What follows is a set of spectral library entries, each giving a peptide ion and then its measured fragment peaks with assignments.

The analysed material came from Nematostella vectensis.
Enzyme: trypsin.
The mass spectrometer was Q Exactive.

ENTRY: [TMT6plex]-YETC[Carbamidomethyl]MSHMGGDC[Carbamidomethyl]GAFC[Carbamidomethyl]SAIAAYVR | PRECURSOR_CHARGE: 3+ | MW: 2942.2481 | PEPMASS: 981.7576
104.05: I = 6 = imm. M
110.07: I = 100 = imm. H
136.08: I = 11 = imm. Y
156.08: I = 59
166.06: I = 5
175.12: I = 8 = y1
176.16: I = 4
183.15: I = 7
193.11: I = 5
197.10: I = 4
211.12: I = 4
211.14: I = 6
221.10: I = 4
230.17: I = 18 = tag ion
231.06: I = 3
235.12: I = 60
239.11: I = 9
253.13: I = 72
322.15: I = 4
331.22: I = 5
332.12: I = 4
374.21: I = 4
376.27: I = 4
388.10: I = 5
403.16: I = 7
437.25: I = 3 = y3
467.19: I = 4
487.17: I = 6
489.29: I = 5
516.24: I = 3
522.27: I = 3 = b2
558.20: I = 5
574.37: I = 3
579.32: I = 5 = y5
602.37: I = 11
701.44: I = 12
748.36: I = 3
776.36: I = 4
783.35: I = 7 = b4
832.48: I = 4
842.41: I = 6
850.47: I = 4 = y8
891.94: I = 3
914.39: I = 7 = b5
947.50: I = 9
983.41: I = 5 = b6-H2O
1001.42: I = 14 = b6
1010.51: I = 5 = y9
1110.49: I = 9 = a7
1120.47: I = 5 = b7-H2O
1138.48: I = 10 = b7
1157.57: I = 4 = y10
1206.58: I = 4
1263.61: I = 4
1353.65: I = 4
1445.67: I = 4 = y13
1498.59: I = 5 = b11
1601.78: I = 4
1674.73: I = 4 = y16
1684.82: I = 14
1702.83: I = 8
1715.64: I = 4 = b13
1783.88: I = 8
1801.89: I = 6
END
How sure: 99%

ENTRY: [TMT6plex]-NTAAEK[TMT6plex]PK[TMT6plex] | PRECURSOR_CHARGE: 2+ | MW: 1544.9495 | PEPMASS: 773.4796
133.04: I = 4
136.08: I = 6
138.05: I = 2
140.05: I = 5
147.11: I = 5
158.14: I = 14
176.16: I = 11
188.16: I = 6
230.17: I = 60 = tag ion
248.18: I = 4
258.14: I = 4
276.15: I = 2
313.24: I = 3
316.22: I = 4 = a1
344.21: I = 15 = b1
376.28: I = 6 = y1
383.68: I = 3
415.80: I = 8
417.26: I = 4 = a2
419.19: I = 2
445.26: I = 12 = b2
455.32: I = 3 = y2-H2O
473.33: I = 49 = y2
488.30: I = 3 = a3
507.22: I = 3
515.84: I = 2 = y5^2
516.30: I = 11 = b3
537.32: I = 7 = b6^2
551.35: I = 3 = y6^2
587.33: I = 9 = b4
594.85: I = 3
601.88: I = 6 = y7^2
602.28: I = 3
673.46: I = 3
694.42: I = 3
716.37: I = 17 = b5
733.40: I = 4
751.47: I = 6
765.34: I = 3
830.58: I = 12 = y3
836.38: I = 3
873.53: I = 3
888.51: I = 2
915.51: I = 3
916.50: I = 11
959.63: I = 7 = y4
1030.66: I = 11 = y5
1038.44: I = 3
1039.44: I = 6
1045.63: I = 7 = a6
1073.63: I = 22 = b6
1101.70: I = 9 = y6
1171.48: I = 2
1188.69: I = 2
1199.47: I = 2
1201.46: I = 2
1202.75: I = 8 = y7
1231.70: I = 5
1270.51: I = 2
1316.79: I = 13
1370.80: I = 14
1387.83: I = 19
1388.82: I = 100
1527.94: I = 14
END
How sure: 99%

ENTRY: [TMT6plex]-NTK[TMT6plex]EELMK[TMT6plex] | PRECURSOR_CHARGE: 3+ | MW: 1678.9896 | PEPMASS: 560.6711
100.10: I = 1
110.07: I = 1
136.08: I = 2
158.14: I = 4
175.12: I = 1
176.16: I = 8
188.16: I = 5
218.15: I = 1
229.17: I = 1
230.17: I = 33 = tag ion
247.20: I = 1
273.21: I = 3
301.21: I = 4
316.22: I = 2 = a1
344.21: I = 4 = b1
376.27: I = 11 = y1
445.26: I = 2 = b2
505.32: I = 3
507.31: I = 7 = y2
515.34: I = 3
604.38: I = 2
614.41: I = 2
620.40: I = 6 = y3
718.47: I = 2
743.45: I = 1
749.44: I = 3 = y4
752.43: I = 2
760.93: I = 3
774.52: I = 2 = a3
802.52: I = 3 = b3
818.51: I = 1
819.52: I = 3
878.48: I = 3 = y5
890.55: I = 3
903.56: I = 2 = a4
931.56: I = 6 = b4
944.58: I = 1
961.59: I = 6
962.59: I = 14
1016.56: I = 2
1032.61: I = 5 = a5
1060.60: I = 14 = b5
1075.69: I = 1
1078.61: I = 1
1101.71: I = 3
1119.72: I = 100
1145.69: I = 2 = a6
1173.68: I = 7 = b6
1235.74: I = 2 = y6
1293.70: I = 2
1304.72: I = 5 = b7
1322.74: I = 4
1336.79: I = 4 = y7
1346.72: I = 1
1363.74: I = 7
1365.73: I = 10
1433.80: I = 1
1450.83: I = 8
1492.84: I = 1
1504.84: I = 10
1521.86: I = 40
1550.86: I = 1
1635.97: I = 3
1661.98: I = 4
END
How sure: 99%